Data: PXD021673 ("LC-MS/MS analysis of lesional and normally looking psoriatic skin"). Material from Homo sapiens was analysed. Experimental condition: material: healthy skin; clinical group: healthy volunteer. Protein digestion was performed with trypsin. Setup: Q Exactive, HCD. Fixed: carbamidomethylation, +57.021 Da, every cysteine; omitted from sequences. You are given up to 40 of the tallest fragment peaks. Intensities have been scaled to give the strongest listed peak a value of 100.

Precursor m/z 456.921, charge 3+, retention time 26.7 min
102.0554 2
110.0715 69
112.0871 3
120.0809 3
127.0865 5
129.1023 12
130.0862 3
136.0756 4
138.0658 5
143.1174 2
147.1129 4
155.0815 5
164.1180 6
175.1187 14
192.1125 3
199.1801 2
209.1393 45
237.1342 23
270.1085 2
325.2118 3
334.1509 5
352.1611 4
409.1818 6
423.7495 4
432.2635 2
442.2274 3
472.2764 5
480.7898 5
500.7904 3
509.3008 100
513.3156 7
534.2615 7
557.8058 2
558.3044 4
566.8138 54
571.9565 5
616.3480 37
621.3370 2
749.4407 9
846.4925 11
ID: HVDGPPPRPQLR, 0.99
Modified residues: none
Calculated monoisotopic mass: 1367.7422 Da
Intensity explained: 86%
Bonds covered: 7 of 11
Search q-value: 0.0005
Order not fixed by the main ion series: P6-R8, P9-L11
Peak labels:
102.0554 2 ?
110.0715 69 imm(H)
112.0871 3 imm(R-NH3)
120.0809 3 ?
127.0865 5 internal GP-CO
129.1023 12 ?
130.0862 3 ?
136.0756 4 ?
138.0658 5 ?
143.1174 2 ?
147.1129 4 ?
155.0815 5 internal GP
164.1180 6 ?
175.1187 14 y1
192.1125 3 ?
199.1801 2 ?
209.1393 45 a2
237.1342 23 b2
270.1085 2 internal DGP
325.2118 3 ?
334.1509 5 b3-H2O
352.1611 4 b3
409.1818 6 b4
423.7495 4 y7-NH3^2
432.2635 2 y7^2
442.2274 3 ?
472.2764 5 y8-NH3^2
480.7898 5 y8^2
500.7904 3 y9-NH3^2
509.3008 100 y9^2
513.3156 7 y4
534.2615 7 ?
557.8058 2 y10-H2O^2
558.3044 4 y10-NH3^2
566.8138 54 y10^2
571.9565 5 ?
616.3480 37 y11^2
621.3370 2 ?
749.4407 9 y6-NH3
846.4925 11 y7-NH3